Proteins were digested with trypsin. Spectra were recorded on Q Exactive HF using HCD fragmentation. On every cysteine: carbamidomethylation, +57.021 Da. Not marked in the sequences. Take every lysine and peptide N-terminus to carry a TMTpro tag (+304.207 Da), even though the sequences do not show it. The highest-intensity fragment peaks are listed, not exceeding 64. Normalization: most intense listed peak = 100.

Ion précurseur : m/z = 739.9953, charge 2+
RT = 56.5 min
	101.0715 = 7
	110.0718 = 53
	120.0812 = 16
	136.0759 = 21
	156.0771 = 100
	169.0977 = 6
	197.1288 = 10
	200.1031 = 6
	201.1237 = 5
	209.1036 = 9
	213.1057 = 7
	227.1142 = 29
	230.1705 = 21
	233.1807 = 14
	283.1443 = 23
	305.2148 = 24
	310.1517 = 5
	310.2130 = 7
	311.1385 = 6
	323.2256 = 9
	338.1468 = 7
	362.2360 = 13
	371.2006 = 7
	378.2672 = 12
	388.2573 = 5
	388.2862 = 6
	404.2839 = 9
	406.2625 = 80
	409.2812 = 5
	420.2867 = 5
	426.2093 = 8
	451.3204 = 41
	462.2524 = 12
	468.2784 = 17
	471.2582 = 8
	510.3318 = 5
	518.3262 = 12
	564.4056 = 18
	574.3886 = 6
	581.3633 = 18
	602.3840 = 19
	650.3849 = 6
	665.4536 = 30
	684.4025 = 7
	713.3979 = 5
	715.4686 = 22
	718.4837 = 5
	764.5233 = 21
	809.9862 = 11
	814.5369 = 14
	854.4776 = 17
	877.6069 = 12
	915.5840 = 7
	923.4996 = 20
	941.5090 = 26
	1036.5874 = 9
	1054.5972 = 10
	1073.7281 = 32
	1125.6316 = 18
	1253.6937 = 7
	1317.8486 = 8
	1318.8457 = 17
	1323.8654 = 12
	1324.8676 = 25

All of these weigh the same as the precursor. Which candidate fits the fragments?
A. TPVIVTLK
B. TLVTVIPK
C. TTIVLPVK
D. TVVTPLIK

TPVIVTLK, candidate A.

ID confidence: near certain
Fragment assignments:
| m/z | ion |
|---|---|
| 305.2148 | whole tag |
| 310.2130 | internal-PVI |
| 378.2672 | a1 |
| 406.2625 | b1 |
| 409.2812 | internal-PVIV |
| 451.3204 | y1 |
| 510.3318 | internal-PVIVT |
| 564.4056 | y2 |
| 574.3886 | a3 |
| 602.3840 | b3 |
| 665.4536 | y3 |
| 715.4686 | b4 |
| 764.5233 | y4 |
| 814.5369 | b5 |
| 877.6069 | y5 |
| 915.5840 | b6 |
| 1073.7281 | y7 |